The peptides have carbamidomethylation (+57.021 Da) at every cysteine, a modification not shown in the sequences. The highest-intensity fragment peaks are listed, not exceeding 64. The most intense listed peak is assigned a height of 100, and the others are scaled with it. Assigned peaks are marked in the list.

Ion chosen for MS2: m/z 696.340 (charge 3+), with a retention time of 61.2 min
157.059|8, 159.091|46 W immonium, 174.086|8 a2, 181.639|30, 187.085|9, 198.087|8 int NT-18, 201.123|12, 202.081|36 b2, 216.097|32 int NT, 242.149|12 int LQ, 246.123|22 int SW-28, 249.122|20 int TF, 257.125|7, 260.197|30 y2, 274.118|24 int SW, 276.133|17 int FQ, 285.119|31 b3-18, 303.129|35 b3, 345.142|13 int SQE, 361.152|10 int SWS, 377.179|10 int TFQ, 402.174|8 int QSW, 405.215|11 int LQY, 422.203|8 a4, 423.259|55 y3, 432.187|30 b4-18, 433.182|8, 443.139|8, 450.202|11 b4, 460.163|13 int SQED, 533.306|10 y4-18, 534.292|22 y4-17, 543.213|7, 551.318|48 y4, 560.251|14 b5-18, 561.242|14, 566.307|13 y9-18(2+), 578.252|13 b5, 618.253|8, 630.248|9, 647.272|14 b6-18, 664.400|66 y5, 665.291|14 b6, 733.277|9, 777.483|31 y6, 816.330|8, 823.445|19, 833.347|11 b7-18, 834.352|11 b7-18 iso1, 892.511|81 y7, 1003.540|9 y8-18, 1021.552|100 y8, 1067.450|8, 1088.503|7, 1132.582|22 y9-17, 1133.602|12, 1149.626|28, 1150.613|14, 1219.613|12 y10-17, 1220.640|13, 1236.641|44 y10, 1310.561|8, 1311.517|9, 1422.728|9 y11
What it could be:
* SNTFQSWSQEDLLQYLK (prob. 99%)
Modifications: none
Elemental formula: C94H139N23O31
Calculated monoisotopic mass: 2086.0007 Da
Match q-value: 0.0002
Species: Saccharomyces cerevisiae
Precursor neutral mass: 2085.998 Da
Stretches of unproven order: S1-N2, S8-Q9, L16-K17

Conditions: Source species: Saccharomyces cerevisiae. Conditions of this sample: strain: BY4741; material: isolated vacuoles; genotype: wild type; time: stationary phase. Enzyme: trypsin. Peptides were fragmented with HCD and the spectra were recorded on Orbitrap Eclipse.